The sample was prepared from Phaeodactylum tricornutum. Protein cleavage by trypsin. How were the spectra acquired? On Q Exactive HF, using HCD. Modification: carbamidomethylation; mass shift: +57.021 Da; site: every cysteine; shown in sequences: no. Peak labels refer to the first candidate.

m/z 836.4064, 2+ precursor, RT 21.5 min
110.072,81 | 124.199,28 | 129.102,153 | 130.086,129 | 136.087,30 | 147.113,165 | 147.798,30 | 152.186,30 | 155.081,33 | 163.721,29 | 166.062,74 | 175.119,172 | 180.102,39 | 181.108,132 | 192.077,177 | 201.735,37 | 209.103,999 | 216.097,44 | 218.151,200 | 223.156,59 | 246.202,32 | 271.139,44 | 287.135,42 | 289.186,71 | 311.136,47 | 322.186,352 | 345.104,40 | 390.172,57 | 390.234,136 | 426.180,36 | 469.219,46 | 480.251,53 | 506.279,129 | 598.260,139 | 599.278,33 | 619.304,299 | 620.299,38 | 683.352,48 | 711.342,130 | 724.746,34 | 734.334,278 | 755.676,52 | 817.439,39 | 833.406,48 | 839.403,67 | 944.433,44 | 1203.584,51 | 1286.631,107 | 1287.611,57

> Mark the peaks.
110.07 immonium H; 129.10 y1-H2O; 130.09 y1-NH3; 147.11 y1; 181.11 a2; 209.10 b2; 218.15 y2; 289.19 y3; 322.19 b3; 345.10 int(N(deam)GGD); 390.17 int(IM(ox)E); 390.23 y4; 469.22 b4; 598.26 b5; 619.30 y7; 683.35 a6; 711.34 b6; 734.33 y8; 833.41 y9; 839.40 b7; 944.43 y10-NH3; 1203.58 y12

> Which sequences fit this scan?
AHIM(ox)EIQVN(deam)GGDTAAK 0.99

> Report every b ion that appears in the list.
b2, b3, b4, b5, b6 and b7.

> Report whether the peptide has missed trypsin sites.
No missed sites.

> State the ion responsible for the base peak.
m/z 209.103 is due to b2, that is, the first 2 residues (AH), charge 1+.

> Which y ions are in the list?
y1, y2, y3, y4, y7, y8, y9 and y12.